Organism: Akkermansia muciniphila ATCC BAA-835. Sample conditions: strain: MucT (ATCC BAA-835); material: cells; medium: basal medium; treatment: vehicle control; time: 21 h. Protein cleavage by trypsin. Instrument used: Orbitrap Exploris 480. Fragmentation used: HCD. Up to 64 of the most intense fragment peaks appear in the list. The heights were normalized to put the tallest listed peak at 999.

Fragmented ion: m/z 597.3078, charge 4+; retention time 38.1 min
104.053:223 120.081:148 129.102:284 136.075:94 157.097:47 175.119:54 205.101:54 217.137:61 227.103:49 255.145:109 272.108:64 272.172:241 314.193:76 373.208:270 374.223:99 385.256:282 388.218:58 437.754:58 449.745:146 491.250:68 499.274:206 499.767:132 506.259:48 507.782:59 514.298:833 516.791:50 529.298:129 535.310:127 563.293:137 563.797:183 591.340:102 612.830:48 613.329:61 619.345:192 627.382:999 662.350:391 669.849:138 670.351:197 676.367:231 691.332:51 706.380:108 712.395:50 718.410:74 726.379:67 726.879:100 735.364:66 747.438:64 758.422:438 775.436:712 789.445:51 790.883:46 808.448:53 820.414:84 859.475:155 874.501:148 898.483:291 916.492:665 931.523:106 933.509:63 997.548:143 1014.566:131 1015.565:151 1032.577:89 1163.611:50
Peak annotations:
mz,ion
373.208,y3
529.298,y5
676.367,y6
789.445,y7
735.364,b13++
129.102,y1-H2O
691.332,b12-NH3++
790.883,b14-NH3++
104.053,imm(M)
120.081,imm(F)
136.075,imm(Y)
Top hit: QAKEMGFSDKYLAQIFGVPEK
Est. probability: 0.90
PTMs: none | Monoisotopic mass: 2385.2039 Da | Bonds covered: 5 of 20 | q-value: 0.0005 | Source protein: Carbamoyl phosphate synthase large chain (carB, B2UPH5) | Location: 487-507 | Neutral mass: 2385.202 Da | Order not fixed by the main ion series: Q1-A13, G17-V18, P19-K21
Probably mixed in: GVKVDYLVGTMIEIPR/3 at m/z 597.33, with b2 157.097, y1 175.119, y2 272.172, y3 385.256, y4 514.298, y5 627.382, b6 662.350, y6 758.422, b7 775.436, y7 859.475, b8 874.501, y8 916.492, b9 931.523, y9 1015.565, b10 1032.577, b11 1163.611